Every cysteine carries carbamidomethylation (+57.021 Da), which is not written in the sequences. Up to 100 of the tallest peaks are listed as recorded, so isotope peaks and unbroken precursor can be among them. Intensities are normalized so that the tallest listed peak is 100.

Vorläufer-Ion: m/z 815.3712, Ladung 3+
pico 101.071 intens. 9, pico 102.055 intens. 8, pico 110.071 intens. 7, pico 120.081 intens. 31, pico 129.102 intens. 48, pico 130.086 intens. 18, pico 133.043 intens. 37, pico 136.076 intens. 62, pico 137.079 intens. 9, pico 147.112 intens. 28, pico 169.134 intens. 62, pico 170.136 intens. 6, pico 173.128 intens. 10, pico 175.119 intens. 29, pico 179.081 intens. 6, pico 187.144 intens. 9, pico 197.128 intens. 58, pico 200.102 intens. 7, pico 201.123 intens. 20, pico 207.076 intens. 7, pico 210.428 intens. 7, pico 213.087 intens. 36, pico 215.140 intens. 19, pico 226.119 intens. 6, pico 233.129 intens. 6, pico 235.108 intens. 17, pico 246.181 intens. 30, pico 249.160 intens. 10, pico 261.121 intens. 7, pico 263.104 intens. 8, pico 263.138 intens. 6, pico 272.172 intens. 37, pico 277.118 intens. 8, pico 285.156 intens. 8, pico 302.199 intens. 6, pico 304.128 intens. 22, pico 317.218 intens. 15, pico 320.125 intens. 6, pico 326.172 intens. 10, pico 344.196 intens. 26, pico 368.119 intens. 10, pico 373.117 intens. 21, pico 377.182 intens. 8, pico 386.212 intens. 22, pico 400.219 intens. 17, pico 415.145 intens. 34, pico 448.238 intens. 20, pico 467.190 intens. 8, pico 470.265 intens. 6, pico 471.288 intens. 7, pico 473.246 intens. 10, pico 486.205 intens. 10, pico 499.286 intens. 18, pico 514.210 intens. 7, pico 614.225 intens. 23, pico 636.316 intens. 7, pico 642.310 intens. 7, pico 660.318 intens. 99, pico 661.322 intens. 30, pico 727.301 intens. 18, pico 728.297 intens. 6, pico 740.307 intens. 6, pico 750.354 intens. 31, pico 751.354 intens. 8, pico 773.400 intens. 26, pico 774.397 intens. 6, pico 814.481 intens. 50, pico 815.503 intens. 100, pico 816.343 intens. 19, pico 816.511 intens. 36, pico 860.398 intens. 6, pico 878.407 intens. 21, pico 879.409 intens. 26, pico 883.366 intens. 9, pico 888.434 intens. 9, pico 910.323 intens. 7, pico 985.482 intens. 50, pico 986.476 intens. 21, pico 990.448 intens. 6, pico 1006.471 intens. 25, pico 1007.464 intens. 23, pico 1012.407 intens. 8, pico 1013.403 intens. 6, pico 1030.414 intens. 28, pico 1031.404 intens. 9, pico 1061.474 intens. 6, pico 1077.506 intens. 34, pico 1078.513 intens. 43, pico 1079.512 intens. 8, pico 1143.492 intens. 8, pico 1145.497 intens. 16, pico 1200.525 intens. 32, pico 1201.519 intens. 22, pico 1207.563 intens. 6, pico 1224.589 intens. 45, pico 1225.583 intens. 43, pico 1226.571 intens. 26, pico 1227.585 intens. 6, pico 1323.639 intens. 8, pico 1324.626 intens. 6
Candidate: DDHVM[+15.9949]LSSEIGVCPDIPDSDVK - 0.99
Modifications: oxidation on M5; Monoisotopic mass: 2443.0883 Da; Intensity explained: 36%; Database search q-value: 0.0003; Source protein: glutamate synthase (ferredoxin) (GltX, B7GAZ5); Order not fixed by the main ion series: D1-H3, S7-E9, P17-D18, S19-D20
Fragment annotation:
m/z 102.055: immonium E
m/z 110.071: immonium H
m/z 129.102: y1-H2O
m/z 130.086: y1-NH3
m/z 133.043: immonium C(cam)
m/z 147.112: y1
m/z 246.181: y2
m/z 326.172: internal-PDI
m/z 368.119: b3
m/z 373.117: internal-CPD
m/z 415.145: internal-PDSD
m/z 448.238: y4
m/z 467.190: b4
m/z 514.210: internal-PDSDV
m/z 614.225: b5
m/z 642.310: y6-H2O
m/z 660.318: y6
m/z 661.322: y6 isotope
m/z 727.301: b6
m/z 773.400: y7
m/z 774.397: y7 isotope
m/z 883.366: b8-H2O
m/z 888.434: y8
m/z 985.482: y9
m/z 1012.407: b9-H2O
m/z 1013.403: b9-H2O isotope
m/z 1030.414: b9
m/z 1143.492: b10
m/z 1145.497: y10
m/z 1200.525: b11
m/z 1201.519: b11 isotope
m/z 1226.571: y11-H2O

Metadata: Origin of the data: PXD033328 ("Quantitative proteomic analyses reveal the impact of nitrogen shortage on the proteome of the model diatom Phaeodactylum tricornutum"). Sampled organism(s): Phaeodactylum tricornutum. The sample: strain: Pt1 CCMP2561; material: cells; time: 7 days. The digestion used trypsin. The instrument was Q Exactive HF, and the fragmentation method was HCD.